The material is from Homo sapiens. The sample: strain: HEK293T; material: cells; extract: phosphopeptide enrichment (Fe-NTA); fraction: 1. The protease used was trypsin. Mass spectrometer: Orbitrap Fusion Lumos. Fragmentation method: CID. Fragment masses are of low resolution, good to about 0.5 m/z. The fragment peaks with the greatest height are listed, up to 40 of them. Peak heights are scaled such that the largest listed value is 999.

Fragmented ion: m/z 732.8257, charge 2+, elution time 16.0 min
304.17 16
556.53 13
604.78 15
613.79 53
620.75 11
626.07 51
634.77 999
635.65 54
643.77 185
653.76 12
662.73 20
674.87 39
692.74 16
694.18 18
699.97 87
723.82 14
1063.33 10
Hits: {"(tmt)-AGS(ph)RLS(ph)AEER": 0.60, "none of these": 0.40}
Marked peaks: 304.17: y2